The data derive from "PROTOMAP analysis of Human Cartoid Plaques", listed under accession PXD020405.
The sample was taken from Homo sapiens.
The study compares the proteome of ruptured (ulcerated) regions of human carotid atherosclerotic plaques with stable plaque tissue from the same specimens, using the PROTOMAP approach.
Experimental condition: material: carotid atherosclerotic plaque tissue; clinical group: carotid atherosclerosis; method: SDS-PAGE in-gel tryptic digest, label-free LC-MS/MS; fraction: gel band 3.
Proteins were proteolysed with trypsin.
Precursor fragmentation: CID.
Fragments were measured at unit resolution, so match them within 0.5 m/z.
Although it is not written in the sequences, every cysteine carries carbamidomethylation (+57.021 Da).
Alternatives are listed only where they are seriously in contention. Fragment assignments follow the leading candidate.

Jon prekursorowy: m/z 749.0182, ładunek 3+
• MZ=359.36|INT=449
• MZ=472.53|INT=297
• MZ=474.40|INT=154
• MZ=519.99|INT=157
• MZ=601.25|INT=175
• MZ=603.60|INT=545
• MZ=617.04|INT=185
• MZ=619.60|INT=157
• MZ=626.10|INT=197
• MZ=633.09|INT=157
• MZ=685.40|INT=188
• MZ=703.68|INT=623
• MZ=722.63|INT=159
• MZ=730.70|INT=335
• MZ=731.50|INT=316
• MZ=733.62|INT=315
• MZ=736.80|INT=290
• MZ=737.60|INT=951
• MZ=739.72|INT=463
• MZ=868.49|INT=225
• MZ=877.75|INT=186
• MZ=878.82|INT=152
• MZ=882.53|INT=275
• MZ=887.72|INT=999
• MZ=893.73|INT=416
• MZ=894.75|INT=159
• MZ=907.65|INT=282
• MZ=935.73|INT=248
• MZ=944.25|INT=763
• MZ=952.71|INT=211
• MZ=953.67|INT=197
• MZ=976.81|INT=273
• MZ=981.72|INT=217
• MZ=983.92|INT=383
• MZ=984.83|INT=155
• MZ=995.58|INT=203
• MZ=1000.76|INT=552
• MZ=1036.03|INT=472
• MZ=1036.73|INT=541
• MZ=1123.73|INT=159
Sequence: unknown